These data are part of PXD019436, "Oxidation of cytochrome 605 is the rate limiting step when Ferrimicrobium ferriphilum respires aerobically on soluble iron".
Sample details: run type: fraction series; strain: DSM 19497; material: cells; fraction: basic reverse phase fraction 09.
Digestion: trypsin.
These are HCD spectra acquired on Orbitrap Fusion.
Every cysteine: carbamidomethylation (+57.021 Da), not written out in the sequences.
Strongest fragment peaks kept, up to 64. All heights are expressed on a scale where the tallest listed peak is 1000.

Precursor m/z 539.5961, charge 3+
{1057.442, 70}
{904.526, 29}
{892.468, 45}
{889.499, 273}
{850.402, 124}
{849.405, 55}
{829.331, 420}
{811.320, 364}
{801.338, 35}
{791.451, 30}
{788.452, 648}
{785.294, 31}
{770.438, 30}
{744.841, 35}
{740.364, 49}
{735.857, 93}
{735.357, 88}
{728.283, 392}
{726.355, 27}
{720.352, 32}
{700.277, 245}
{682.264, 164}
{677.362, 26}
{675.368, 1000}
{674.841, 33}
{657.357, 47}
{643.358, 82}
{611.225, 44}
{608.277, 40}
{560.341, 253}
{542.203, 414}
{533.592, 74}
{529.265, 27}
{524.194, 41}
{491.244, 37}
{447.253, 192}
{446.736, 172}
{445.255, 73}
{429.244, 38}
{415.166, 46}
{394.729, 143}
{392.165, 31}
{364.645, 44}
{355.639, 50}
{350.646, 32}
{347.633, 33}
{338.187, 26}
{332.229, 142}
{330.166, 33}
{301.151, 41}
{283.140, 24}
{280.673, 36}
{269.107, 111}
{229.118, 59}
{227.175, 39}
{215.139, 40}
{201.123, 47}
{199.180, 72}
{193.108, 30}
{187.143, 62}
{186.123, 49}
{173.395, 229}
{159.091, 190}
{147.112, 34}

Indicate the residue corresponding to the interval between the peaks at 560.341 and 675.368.
That is a gap of 115.027, so it matches aspartate (D) (residue mass 115.027).

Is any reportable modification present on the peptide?
No modifications to list.

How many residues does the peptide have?
Residues: 14.

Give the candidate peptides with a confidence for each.
HMGTDWTIDIDGKK
Reliability: firm

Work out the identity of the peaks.
147.112  y1
159.091  immonium W
186.123  GK internal
187.143  TI-CO internal
201.123  ID-CO internal
215.139  TI internal
229.118  ID internal
269.107  b2
280.673  y5²⁺
301.151  DGK internal
330.166  TID internal
332.229  y3
338.187  y6²⁺
355.639  b6-H2O²⁺
364.645  b6²⁺
394.729  y7²⁺
415.166  b7²⁺
429.244  y4-H2O
445.255  y8²⁺
447.253  y4
524.194  b5-H2O
533.592  precursor-H2O³⁺
542.203  b5
560.341  y5
657.357  y6-H2O
674.841  y12²⁺
675.368  y6
728.283  b6
740.364  y13²⁺
770.438  y7-H2O
788.452  y7
801.338  a7
811.320  b7-H2O
829.331  b7
889.499  y8
1057.442  b9

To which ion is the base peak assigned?
m/z 675.368 is assigned as y6, that is, the last 6 residues (DIDGKK), charge 1+.